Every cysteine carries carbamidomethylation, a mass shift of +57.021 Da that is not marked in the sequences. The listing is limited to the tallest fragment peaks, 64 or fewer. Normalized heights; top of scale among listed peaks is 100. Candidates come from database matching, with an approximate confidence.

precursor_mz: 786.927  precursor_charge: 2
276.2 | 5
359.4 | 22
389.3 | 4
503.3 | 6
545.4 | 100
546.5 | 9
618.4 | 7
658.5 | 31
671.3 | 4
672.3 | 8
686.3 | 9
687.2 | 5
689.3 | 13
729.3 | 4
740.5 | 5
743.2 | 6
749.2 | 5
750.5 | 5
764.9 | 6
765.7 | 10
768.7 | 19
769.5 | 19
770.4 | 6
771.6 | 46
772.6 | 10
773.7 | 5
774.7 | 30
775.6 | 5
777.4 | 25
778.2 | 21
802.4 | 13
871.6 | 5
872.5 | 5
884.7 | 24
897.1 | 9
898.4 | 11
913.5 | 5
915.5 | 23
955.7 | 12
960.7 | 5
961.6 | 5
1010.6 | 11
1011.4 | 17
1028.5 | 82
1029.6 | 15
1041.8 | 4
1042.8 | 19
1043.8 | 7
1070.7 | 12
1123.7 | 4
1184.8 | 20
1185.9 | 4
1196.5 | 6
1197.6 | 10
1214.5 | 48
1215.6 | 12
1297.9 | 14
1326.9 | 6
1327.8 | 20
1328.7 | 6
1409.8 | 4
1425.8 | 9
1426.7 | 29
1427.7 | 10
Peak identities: 359.4 is y3 +IVK; 545.4 is y4 +W; 658.5 is y5 +L; 771.6 is y6 +L; 884.7 is y7 +L; 955.7 is y8 +A; 1070.7 is y9 +D; 1184.8 is y10 +N; 1297.9 is y11 +L; 276.2 is b2 +DC; 389.3 is b3 +L; 503.3 is b4 +N; 618.4 is b5 +D; 689.3 is b6 +A; 802.4 is b7 +L; 915.5 is b8 +L; 1028.5 is b9 +L; 1214.5 is b10 +W; 1327.8 is b11 +I; 1426.7 is b12 +V; 671.3 is b6-H2O; 672.3 is b6-NH3; 898.4 is b8-NH3; 1010.6 is b9-H2O; 1196.5 is b10-H2O; 1197.6 is b10-NH3; 1409.8 is b12-NH3; 546.5 is y4 isotope; 772.6 is y6 isotope; 1029.6 is b9 isotope; 1185.9 is y10 isotope; 1215.6 is b10 isotope; 1328.7 is b11 isotope; 1427.7 is b12 isotope
Candidates:
  DCLNDALLLWIVK, firm, 99%
PTMs: only the fixed ones | Molecular formula: C72H117N17O20S | Monoisotopic mass: 1571.8382 Da | Source protein: Protein-lysine N-methyltransferase EFM1 (EFM1, P38732) | Residues: 478-490 | Organism: Saccharomyces cerevisiae | Measured neutral mass: 1571.839 Da | Stretches of unproven order: D1-C2

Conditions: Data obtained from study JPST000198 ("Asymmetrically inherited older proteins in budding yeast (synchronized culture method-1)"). The sample under study is from Saccharomyces cerevisiae. The sample: material: mother cells; treatment: alpha-factor synchronization; time: one cell cycle after G1 release; fraction: fraction 2. Protein cleavage by trypsin. MS instrument: LTQ Orbitrap. The fragment scans are low resolution (about ±0.5 m/z).